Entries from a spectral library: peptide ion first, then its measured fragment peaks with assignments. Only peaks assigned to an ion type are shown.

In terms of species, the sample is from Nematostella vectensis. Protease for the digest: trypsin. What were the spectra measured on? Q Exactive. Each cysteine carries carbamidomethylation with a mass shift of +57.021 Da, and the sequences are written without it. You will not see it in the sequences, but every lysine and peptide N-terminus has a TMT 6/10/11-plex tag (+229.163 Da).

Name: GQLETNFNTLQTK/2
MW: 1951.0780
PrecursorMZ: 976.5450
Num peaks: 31
230.169 100 cleaved tag
287.190 23 b(1)
376.274 51 y(1)
387.254 20 a(2)
415.249 55 b(2)
477.321 53 y(2)
500.337 20 a(3)
528.332 31 b(3)
588.353 9 y(3)-NH3
605.380 41 y(3)
629.380 13 a(4)
657.374 56 b(4)
718.463 22 y(4)
730.426 6 a(5)
758.421 20 b(5)
819.510 18 y(5)
872.464 33 b(6)
933.552 18 y(6)
967.538 27 precursor-H2O(2+)
991.537 8 a(7)
1019.531 19 b(7)
1080.621 15 y(7)
1133.575 23 b(8)
1194.663 12 y(8)
1216.611 10 b(9)-H2O
1234.621 23 b(9)
1295.711 18 y(9)
1347.706 14 b(10)
1424.752 12 y(10)
1475.763 13 b(11)
1537.838 6 y(11)
Estimated confidence: secure, 99%

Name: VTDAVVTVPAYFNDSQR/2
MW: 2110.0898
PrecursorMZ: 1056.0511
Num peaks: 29
112.087 5 immonium R-NH3
158.092 5 y(1)-NH3
169.097 8 int(PA)
175.118 38 y(1)
230.169 88 cleaved tag
301.242 45 a(1)
303.176 5 y(2)
329.237 57 b(1)
332.159 7 int(PAY)
390.208 74 y(3)
430.284 15 b(2)
505.234 5 y(4)
545.311 100 b(3)
616.348 58 b(4)
687.420 12 a(5)
708.295 5 int(PAYFND)
715.415 53 b(5)
766.345 5 y(6)
814.483 31 b(6)
897.521 24 b(7)-H2O
915.530 22 b(7)
996.589 18 b(8)-H2O
1014.599 7 b(8)
1080.472 6 y(9)-NH3
1097.496 37 y(9)
1196.565 6 y(10)
1297.612 14 y(11)
1396.679 11 y(12)
1566.786 10 y(14)
Estimated confidence: secure, 99%

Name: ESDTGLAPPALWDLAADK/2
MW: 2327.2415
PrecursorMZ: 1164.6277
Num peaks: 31
169.096 4 int(AP)
230.169 58 cleaved tag
266.149 10 int(APP)
331.216 9 a(1)
359.211 18 b(1)
376.274 84 y(1)
379.232 10 int(LAPP)
446.243 7 b(2)
491.301 16 y(2)
561.269 54 b(3)
562.339 22 y(3)
633.374 19 y(4)
634.326 4 a(4)
662.317 13 b(4)
680.337 17 int(PPALWD)
719.338 44 b(5)
746.458 31 y(5)
804.426 35 a(6)
832.422 77 b(6)
861.485 12 y(6)
875.464 12 a(7)
885.448 4 b(7)-H2O
903.458 100 b(7)
1000.512 5 b(8)
1047.563 14 y(7)
1160.647 6 y(8)
1168.598 4 b(10)
1231.682 4 y(9)
1328.737 10 y(10)
1425.789 51 y(11)
1496.825 5 y(12)
Estimated confidence: secure, 99%